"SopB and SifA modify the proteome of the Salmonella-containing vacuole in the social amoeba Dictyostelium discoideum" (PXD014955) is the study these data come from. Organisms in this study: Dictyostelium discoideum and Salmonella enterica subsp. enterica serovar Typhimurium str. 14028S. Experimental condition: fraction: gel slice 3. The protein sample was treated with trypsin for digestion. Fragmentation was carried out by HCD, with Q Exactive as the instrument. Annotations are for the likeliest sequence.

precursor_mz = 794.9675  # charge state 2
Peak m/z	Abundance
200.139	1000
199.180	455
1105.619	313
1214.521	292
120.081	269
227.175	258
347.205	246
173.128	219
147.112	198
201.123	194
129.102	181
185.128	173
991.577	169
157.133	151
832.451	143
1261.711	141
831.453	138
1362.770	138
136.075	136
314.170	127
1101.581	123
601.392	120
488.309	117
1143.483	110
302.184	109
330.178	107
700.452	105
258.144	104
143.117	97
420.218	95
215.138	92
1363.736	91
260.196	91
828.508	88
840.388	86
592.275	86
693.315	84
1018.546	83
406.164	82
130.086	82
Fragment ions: 147.112 is y(1) +K, 260.196 is y(2) +I, 488.309 is y(4) +DL, 601.392 is y(5) +L, 700.452 is y(6) +V, 828.508 is y(7) +Q, 991.577 is y(8) +Y, 1105.619 is y(9) +N, 1261.711 is y(11) +GV, 1362.770 is y(12) +T, 227.175 is b(2) +LL, 129.102 is y(1)-H2O, 130.086 is y(1)-NH3, 199.180 is a(2), 258.144 is int TGV, 136.075 is Y immonium
Assignment: LLTGVNYQVLDLIK [almost certain, 99%]
Mods: none
Chemical formula: C74H125N17O21
Theoretical neutral mass: 1587.9236 Da
Precursor mass error: -2.0 ppm
Matched intensity: 39%
Cleavages seen: 10 of 13
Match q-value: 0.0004
Observed mass: 1587.920 Da